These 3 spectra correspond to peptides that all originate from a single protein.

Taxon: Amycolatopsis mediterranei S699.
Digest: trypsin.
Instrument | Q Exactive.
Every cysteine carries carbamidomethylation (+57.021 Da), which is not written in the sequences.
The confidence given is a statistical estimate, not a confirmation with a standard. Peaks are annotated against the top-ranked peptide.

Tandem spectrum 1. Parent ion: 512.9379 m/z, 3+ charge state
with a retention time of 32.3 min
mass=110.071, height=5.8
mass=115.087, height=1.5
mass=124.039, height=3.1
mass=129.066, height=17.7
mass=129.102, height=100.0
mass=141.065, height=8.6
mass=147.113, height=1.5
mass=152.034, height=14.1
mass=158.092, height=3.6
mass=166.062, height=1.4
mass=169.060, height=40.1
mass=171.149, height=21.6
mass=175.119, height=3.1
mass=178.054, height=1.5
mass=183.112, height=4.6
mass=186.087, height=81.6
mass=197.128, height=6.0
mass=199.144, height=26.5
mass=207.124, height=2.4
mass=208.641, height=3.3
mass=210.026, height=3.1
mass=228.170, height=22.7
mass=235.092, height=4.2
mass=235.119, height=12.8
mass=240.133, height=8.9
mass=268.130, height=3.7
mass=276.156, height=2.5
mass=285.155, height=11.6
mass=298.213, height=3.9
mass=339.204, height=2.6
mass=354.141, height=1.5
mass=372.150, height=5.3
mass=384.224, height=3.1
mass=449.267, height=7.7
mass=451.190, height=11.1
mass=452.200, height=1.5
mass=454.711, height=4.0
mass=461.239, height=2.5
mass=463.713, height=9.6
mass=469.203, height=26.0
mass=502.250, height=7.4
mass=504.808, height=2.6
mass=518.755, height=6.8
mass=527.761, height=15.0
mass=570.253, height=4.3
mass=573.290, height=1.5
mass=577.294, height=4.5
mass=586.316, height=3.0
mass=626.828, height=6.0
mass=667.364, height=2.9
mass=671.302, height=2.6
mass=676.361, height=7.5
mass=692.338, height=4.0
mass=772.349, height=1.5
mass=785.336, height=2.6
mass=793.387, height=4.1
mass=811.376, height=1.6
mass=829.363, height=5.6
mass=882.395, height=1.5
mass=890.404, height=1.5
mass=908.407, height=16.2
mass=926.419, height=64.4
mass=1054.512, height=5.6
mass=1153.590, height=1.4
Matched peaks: 235.092 (y(2)+ +TD) | 372.150 (y(3)+ +H) | 469.203 (y(4)+ +P) | 570.253 (y(5)+ +T) | 671.302 (y(6)+ +T) | 772.349 (y(7)+ +T) | 829.363 (y(8)+ +G) | 926.419 (y(9)+ +P) | 463.713 (y(9)++) | 1054.512 (y(10)+ +K) | 527.761 (y(10)++) | 1153.590 (y(11)+ +V) | 577.294 (y(11)++) | 626.828 (y(12)++ +V) | 676.361 (y(13)++ +V) | 186.087 (b(2)+ +GQ) | 285.155 (b(3)+ +V) | 384.224 (b(4)+ +V) | 354.141 (y(3)-H2O+) | 451.190 (y(4)-H2O+) | 908.407 (y(9)-H2O+) | 454.711 (y(9)-H2O++) | 518.755 (y(10)-H2O++) | 667.364 (y(13)-H2O++) | 169.060 (b(2)-NH3+) | 268.130 (b(3)-NH3+) | 158.092 (a(2)+) | 171.149 (internal-VV-CO) | 199.144 (internal-VV) | 207.124 (internal-PH-CO) | 228.170 (internal-VK) | 235.119 (internal-PH) | 298.213 (internal-VVV) | 110.071 (Imm-H)
Possible peptides: {"GQVVVKPGTTTPHTD": 0.99}

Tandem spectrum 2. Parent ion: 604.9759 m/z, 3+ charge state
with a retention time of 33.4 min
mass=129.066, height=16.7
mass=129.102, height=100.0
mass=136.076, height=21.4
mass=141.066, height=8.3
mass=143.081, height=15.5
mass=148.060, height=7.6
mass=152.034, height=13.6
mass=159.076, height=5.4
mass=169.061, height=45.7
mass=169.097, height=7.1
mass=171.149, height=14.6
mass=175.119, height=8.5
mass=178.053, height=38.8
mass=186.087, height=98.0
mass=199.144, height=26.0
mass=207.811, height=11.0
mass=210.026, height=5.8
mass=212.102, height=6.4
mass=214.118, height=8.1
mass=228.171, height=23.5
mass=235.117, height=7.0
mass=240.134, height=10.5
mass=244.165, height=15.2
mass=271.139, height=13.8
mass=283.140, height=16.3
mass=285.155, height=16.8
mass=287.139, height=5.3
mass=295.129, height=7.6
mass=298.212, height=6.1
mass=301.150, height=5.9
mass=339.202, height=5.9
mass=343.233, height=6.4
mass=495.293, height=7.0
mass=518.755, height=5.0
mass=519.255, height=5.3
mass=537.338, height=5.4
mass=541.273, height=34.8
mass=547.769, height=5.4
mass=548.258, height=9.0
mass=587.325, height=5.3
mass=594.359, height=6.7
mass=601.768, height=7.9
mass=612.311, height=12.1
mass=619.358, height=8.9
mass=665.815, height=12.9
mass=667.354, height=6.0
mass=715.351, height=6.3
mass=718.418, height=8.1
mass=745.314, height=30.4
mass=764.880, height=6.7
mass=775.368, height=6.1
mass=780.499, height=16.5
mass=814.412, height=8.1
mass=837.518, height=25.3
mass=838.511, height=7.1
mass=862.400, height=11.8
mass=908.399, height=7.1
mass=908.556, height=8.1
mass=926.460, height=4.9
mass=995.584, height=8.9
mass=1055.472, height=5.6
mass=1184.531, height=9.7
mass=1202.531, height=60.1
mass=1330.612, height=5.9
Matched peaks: 148.060 (y(1)+ +E) | 295.129 (y(2)+ +F) | 745.314 (y(6)+) | 1202.531 (y(11)+) | 601.768 (y(11)++) | 665.815 (y(12)++ +K) | 715.351 (y(13)++ +V) | 764.880 (y(14)++ +V) | 814.412 (y(15)++ +V) | 186.087 (b(2)+ +GQ) | 285.155 (b(3)+ +V) | 1184.531 (y(11)-H2O+) | 169.061 (b(2)-NH3+) | 594.359 (b(6)-NH3+) | 298.212 (internal-VVV)
Possible peptides: {"GQVVVKPGTTTPHTDFE": 0.99}

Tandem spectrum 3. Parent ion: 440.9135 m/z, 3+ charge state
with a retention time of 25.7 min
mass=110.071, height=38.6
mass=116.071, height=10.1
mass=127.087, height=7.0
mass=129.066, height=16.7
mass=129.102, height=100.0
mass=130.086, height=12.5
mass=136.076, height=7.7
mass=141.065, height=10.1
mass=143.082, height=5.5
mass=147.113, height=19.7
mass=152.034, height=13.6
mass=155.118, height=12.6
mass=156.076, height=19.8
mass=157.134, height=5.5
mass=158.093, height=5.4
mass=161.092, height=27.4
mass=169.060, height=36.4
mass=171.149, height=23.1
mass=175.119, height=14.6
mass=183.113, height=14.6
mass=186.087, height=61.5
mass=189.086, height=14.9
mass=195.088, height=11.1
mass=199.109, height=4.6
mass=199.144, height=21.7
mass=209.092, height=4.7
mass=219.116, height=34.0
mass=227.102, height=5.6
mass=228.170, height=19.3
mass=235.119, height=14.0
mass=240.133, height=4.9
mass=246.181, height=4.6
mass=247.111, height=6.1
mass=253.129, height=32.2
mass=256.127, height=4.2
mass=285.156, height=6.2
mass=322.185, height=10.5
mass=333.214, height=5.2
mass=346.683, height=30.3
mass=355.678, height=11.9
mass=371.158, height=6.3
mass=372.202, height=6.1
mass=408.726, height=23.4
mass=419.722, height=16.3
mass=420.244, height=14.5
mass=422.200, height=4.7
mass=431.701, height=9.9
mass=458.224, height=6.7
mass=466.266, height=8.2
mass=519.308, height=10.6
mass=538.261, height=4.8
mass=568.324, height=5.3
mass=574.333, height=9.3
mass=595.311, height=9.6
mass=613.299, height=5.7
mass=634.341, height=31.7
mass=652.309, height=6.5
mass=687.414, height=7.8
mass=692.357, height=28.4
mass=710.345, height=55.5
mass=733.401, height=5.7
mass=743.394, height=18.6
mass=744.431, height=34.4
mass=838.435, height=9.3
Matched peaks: 156.076 (y(1)+ +H) | 253.129 (y(2)+ +P) | 613.299 (y(6)+) | 710.345 (y(7)+ +P) | 355.678 (y(7)++) | 838.435 (y(8)+ +K) | 419.722 (y(8)++) | 568.324 (y(11)++ +VVV) | 186.087 (b(2)+ +GQ) | 285.156 (b(3)+ +V) | 235.119 (y(2)-H2O+) | 538.261 (y(5)-H2O+) | 169.060 (b(2)-NH3+) | 466.266 (b(5)-NH3+) | 574.333 (b(12)-H2O++) | 158.093 (a(2)+) | 256.127 (internal-PGT) | 458.224 (internal-PGTTT) | 110.071 (Imm-H)
Possible peptides: {"GQVVVKPGTTTPH": 0.99}

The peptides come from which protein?
Elongation factor Tu (tuf, A0A9R0NR97).

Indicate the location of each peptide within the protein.
GQVVVKPGTTTPH (293-305), GQVVVKPGTTTPHTD (293-307), GQVVVKPGTTTPHTDFE (293-309).

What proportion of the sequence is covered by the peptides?
Coverage by residue: 17 of 397 (4%).